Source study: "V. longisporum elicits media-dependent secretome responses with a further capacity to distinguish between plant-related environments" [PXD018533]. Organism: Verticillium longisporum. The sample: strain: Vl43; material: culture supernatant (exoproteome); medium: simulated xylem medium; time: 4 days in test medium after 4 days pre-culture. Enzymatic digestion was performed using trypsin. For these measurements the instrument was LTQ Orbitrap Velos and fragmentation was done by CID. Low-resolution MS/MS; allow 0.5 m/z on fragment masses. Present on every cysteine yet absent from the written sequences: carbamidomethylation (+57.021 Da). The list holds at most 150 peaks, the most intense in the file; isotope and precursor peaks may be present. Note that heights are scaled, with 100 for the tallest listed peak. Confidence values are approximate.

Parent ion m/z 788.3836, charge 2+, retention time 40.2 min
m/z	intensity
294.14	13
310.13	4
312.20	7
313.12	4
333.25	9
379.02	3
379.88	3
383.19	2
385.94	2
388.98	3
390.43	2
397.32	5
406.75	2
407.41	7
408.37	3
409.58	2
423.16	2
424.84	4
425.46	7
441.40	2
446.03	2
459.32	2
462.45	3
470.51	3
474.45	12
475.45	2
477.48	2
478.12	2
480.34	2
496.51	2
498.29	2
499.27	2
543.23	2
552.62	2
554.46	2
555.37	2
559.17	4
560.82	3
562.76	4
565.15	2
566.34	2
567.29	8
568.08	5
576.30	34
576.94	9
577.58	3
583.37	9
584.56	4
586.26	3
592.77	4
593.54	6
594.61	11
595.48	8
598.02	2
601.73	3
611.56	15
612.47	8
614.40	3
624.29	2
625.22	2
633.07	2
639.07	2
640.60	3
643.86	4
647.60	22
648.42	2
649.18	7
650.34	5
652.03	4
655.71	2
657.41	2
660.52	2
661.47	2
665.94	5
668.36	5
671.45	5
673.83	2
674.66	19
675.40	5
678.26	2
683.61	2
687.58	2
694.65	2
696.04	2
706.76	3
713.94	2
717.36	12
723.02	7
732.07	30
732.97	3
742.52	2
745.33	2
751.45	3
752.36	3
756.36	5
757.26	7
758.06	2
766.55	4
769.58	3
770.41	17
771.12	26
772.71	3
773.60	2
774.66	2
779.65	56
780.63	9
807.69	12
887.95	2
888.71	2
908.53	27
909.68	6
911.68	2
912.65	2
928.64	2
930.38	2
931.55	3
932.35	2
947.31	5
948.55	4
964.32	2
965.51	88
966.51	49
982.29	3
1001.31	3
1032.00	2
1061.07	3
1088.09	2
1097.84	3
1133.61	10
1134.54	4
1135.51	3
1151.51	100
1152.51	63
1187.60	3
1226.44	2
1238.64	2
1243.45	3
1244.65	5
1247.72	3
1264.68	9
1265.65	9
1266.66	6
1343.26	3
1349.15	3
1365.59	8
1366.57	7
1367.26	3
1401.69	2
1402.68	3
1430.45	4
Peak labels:
b3-H2O	294.14
b3	312.20
y3	333.25
a4	397.32
b4-H2O	407.41
b4	425.46
y4	462.45
y9-H2O^2	474.45
y5	576.30
a5	583.37
b5-H2O	593.54
b5	611.56
y6	647.60
y6 13C	648.42
b6	668.36
y12-H2O^2	674.66
y13^2	732.07
b7-H2O	751.45
b7	769.58
precursor-H2O^2	779.65
y7	807.69
y8	908.53
y8 13C	909.68
y9	965.51
y9 13C	966.51
y10-H2O	1133.61
y10	1151.51
y10 13C	1152.51
y11	1264.68
y11 13C	1265.65
Sequence: LPTIWGTCANEGTR (99%)
Modified residues: only the fixed ones | Molecular formula: C67H106N20O22S | Calculated monoisotopic mass: 1574.7511 Da | Mass error: +1.0 ppm | Share of listed intensity explained: 59% | Bonds covered: 10 of 13 | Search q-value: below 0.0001 | Precursor neutral mass: 1574.753 Da